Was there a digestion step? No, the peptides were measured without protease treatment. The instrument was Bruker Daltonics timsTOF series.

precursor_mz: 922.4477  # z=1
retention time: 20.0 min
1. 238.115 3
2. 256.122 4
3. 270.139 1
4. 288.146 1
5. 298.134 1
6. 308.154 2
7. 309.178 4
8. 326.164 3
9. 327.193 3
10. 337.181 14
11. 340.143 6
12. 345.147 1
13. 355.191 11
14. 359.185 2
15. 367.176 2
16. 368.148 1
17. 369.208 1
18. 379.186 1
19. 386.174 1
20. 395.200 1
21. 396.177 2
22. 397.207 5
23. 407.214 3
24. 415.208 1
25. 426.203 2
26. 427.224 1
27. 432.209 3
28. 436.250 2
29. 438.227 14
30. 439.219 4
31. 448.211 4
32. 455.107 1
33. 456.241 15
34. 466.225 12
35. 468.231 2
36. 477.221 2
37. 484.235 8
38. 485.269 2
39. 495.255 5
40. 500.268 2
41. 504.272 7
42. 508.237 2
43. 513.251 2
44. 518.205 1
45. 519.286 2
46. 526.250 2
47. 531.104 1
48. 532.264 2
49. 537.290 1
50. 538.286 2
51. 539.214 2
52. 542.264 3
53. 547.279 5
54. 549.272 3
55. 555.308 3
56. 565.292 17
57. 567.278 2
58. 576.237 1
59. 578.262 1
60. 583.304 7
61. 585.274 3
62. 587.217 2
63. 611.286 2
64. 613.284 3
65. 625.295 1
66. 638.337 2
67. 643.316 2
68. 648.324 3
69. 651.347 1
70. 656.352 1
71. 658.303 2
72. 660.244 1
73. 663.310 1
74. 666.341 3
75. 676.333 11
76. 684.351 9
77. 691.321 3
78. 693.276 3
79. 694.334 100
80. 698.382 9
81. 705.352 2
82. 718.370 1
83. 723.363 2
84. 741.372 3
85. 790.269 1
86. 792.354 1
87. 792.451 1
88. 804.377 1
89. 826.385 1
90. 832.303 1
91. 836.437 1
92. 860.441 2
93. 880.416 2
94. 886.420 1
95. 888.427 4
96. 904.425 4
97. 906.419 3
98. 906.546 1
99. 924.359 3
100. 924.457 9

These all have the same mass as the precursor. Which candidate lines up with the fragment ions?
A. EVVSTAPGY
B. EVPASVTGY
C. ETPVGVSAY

Result: B, EVPASVTGY. Matching the b and y ions to the spectrum gives 5 for A, 10 for B and 6 for C.

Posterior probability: 0.99
What each peak is:
326.164	b3
340.143	y3
355.191	int VPAS
359.185	int ASVT
369.208	a4
379.186	b4-H2O
397.207	b4
439.219	y4
456.241	a5
466.225	b5-H2O
484.235	b5
508.237	y5-H2O
526.250	y5
555.308	a6
565.292	b6-H2O
583.304	b6
656.352	a7
666.341	b7-H2O
676.333	y7-H2O
684.351	b7
694.334	y7
723.363	b8-H2O
741.372	b8
904.425	precursor-H2O